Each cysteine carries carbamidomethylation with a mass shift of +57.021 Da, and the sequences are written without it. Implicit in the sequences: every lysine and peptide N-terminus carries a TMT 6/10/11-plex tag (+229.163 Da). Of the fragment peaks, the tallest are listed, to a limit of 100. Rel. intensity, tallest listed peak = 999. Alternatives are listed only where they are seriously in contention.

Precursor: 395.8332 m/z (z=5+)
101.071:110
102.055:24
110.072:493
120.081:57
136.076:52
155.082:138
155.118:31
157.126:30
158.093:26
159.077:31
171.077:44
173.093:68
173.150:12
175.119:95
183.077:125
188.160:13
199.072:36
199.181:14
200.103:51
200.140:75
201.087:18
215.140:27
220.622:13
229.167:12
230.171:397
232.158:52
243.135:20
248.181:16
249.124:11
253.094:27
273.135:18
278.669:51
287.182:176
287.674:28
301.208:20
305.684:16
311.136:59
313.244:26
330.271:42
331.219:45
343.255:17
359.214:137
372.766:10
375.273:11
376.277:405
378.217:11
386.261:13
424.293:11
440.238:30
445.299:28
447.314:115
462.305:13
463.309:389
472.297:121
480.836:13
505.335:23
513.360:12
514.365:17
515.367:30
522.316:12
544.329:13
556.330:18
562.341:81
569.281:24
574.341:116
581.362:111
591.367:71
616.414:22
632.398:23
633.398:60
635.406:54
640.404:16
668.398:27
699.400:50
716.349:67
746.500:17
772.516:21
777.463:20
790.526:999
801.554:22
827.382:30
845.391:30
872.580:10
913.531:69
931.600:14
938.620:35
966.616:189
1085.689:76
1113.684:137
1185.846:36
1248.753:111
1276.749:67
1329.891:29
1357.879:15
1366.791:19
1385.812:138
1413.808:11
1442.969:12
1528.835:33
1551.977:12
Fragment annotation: 376.277 (y1 +K), 447.314 (y2 +A), 562.341 (y3 +D), 699.400 (y4 +H), 1366.791 (y7 +KFY), 359.214 (b1 +E), 472.297 (b2 +L), 966.616 (b4 +HK), 1113.684 (b5 +F), 1276.749 (b6 +Y), 1413.808 (b7 +H), 1528.835 (b8 +D), 544.329 (y3-H2O), 331.219 (a1), 581.362 (a3), 938.620 (a4), 1085.689 (a5), 1248.753 (a6), 1385.812 (a7), 668.398 (KFY internal), 102.055 (imm E), 110.072 (imm H), 120.081 (imm F), 136.076 (imm Y), 230.171 (intact tag)
Call: ELHKFYHDAK
Confidence in the match: confident
Chemical formula: C84[13C]12H146N19[15N]3O22
Theoretical neutral mass: 1974.1296 Da
Matched intensity: 43%
Bond coverage: 9 of 9
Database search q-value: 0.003
Organism: Homo sapiens
Order taken from the database: none

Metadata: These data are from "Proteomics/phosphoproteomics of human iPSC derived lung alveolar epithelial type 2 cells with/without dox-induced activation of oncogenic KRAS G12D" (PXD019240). Sample: Homo sapiens. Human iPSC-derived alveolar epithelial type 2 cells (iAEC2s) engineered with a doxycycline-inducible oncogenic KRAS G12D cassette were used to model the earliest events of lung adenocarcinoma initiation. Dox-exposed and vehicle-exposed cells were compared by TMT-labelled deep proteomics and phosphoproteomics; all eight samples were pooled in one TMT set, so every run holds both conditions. Sample details: strain: iPSC line with NKX2-1 GFP and SFTPC tdTomato reporters; material: iPSC-derived alveolar epithelial type 2 cells; genotype: doxycycline-inducible KRAS G12D in AAVS1; extract: whole proteome; tmt mix: doxycycline vs vehicle. The proteins underwent trypsin digestion. Note that the instrument was Q Exactive HF-X. Peaks come from MaxQuant's processed lists, in which most multiply charged fragments are given as 1+.